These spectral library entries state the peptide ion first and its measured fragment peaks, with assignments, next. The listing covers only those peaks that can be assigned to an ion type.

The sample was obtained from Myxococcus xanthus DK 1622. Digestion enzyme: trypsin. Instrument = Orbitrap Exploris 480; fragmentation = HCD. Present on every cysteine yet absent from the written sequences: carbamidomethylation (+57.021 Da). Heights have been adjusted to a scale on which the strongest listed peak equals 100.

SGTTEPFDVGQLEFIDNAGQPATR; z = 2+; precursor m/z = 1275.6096
276.168 8 y2
329.145 11 b4-18
360.156 20 int(PFD)
444.257 100 y4
458.186 25 b5-18
459.227 12 int(PFDV)
476.199 11 b5
572.320 6 y5
629.337 30 y6
700.373 12 y7
702.313 5 b7-18
720.321 9 b7
814.418 30 y8
817.339 6 b8-18
835.348 9 b8
916.405 18 b9-18
929.442 41 y9
934.415 26 b9
991.439 4 b10
1029.504 11 y19-17^2
1038.020 50 y19^2
1038.515 86 y19^2 iso1
1042.529 26 y10
1189.597 44 y11
1232.582 8 b12
1266.614 4 precursor-18^2
1267.109 9 precursor-17^2
1318.636 41 y12
1344.593 4 b13-17
1361.624 8 b13
1431.727 31 y13
1559.780 12 y14
1599.771 6 y15-17
1616.807 89 y15
1621.783 5 b15
1715.879 24 y16
1830.922 15 y17
1977.970 7 y18
2075.034 51 y19
Conf.: almost certain

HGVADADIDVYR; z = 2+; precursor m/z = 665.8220
266.158 8 a3
276.145 34 b3-18
294.156 59 b3
321.155 6 y2-17
338.181 6 y2
365.193 21 b4
437.251 38 y3
480.217 21 b5
533.241 3 b6-18
551.254 8 b6
560.276 10 y10-17^2
656.819 33 precursor-18^2
779.378 4 b8
780.385 11 y6
851.423 37 y7
894.395 17 b9
966.454 32 y8
975.464 3 b10-18
993.464 5 b10
1037.489 82 y9
1136.559 56 y10
1156.516 4 b11
1193.580 100 y11
Conf.: almost certain